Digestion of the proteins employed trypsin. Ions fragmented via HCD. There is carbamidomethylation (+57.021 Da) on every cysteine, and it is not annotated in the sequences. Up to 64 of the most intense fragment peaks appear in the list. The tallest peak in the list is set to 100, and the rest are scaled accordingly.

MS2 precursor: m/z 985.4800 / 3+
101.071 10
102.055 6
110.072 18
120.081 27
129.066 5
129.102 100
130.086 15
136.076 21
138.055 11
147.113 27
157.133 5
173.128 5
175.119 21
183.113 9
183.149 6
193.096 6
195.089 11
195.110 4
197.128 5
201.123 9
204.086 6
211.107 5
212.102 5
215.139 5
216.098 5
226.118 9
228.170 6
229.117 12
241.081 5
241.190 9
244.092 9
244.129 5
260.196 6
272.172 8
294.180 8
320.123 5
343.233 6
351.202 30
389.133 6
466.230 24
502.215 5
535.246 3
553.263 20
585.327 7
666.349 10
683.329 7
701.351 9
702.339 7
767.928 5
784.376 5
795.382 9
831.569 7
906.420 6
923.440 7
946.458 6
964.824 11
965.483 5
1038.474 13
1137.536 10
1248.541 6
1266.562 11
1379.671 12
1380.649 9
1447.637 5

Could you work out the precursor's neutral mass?
2953.418 Da, calculated as (m/z − 1.00728) × 3.

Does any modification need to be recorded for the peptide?
Yes, namely deamidation on N24.

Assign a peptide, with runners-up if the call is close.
{"IDGTDKATQDSDTVKLEVDQELSN(+0.98)GFK": 0.99}

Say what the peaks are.
147.113 is y1 | 294.180 is y2 | 351.202 is y3 | 466.230 is y4 | 553.263 is y5 | 666.349 is y6 | 795.382 is y7 | 923.440 is y8 | 1038.474 is y9 | 1137.536 is y10 | 1266.562 is y11 | 1379.671 is y12 | 229.117 is b2 | 502.215 is b5 | 701.351 is b7 | 1447.637 is b14 | 129.102 is y1-H2O | 130.086 is y1-NH3 | 535.246 is y5-H2O | 906.420 is y8-NH3 | 946.458 is y17-H2O 2+ | 211.107 is b2-H2O | 683.329 is b7-H2O | 784.376 is b8-H2O | 201.123 is a2 | 216.098 is int QD-CO | 228.170 is int VK | 244.092 is int QD | 244.129 is int DK | 320.123 is int N(+0.98)GF | 389.133 is int DGTD | 101.071 is imm(Q) | 102.055 is imm(E) | 120.081 is imm(F)

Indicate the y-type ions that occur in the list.
y1, y2, y3, y4, y5, y6, y7, y8, y9, y10, y11 and y12.

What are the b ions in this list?
b2, b5, b7 and b14.